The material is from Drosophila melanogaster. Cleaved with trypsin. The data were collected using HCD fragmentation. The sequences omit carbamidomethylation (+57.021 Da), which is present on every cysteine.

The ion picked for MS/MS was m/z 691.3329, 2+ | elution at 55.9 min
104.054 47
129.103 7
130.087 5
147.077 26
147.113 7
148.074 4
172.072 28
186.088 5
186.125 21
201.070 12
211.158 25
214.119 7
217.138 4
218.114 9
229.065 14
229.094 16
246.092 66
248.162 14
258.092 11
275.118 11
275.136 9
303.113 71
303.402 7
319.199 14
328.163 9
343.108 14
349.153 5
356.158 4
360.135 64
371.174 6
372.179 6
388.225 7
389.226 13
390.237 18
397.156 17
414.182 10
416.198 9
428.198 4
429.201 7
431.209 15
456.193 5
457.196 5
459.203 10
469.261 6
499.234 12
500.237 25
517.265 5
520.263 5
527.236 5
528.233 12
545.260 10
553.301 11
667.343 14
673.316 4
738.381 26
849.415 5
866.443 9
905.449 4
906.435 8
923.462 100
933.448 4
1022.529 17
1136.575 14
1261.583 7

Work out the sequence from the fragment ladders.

The precursor is at m/z 691.3329, its charge is 2+, and its neutral mass is 1380.651 Da.

The y series is read from the C-terminus and starts from water plus a proton (19.018):
y1 147.113: +128.095 = K
y2 248.162: +101.049 = T
y3 319.199: +71.037 = A
y4 390.237: +71.038 = A
y5 553.301: +163.064 = Y
y6 667.343: +114.042 = N
y7 738.381: +71.038 = A
y8 866.443: +128.062 = Q
y9 923.462: +57.019 = G
y10 1022.529: +99.067 = V
y11 1136.575: +114.046 = N
From: last y ion; to: whole peptide (MH+); difference: 245.08 = a gap (could be M + N, in either order)

b series, reading in from the N-terminus, initial value a proton (1.007):
b2 246.092: +245.085 = a gap (could be M + N, in either order)
b3 360.135: +114.043 = N
b4 459.203: +99.068 = V

Result: [245.085]NVGQANYAATK, incomplete where a mass is shown.

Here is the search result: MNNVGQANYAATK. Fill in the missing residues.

MN weighs 245.083, for the gap of 245.085.
The whole peptide comes to 1380.646 Da, against 1380.651 measured.

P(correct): 99%
Ions assigned: imm(M) (104.054), y1-H2O (129.103), y1-NH3 (130.087), y1 (147.113), internal GQ (186.088), internal NV-CO (186.125), internal NV (214.119), b2-NH3 (229.065), internal NN (229.094), b2 (246.092), y2 (248.162), y3 (319.199), internal NNV (328.163), b3-NH3 (343.108), internal ANY (349.153), b3 (360.135), y4 (390.237), a4 (431.209), b4 (459.203), y5 (553.301), y6 (667.343), y7 (738.381), y8-NH3 (849.415), y8 (866.443), y9-H2O (905.449), y9-NH3 (906.435), y9 (923.462), y10 (1022.529), y11 (1136.575)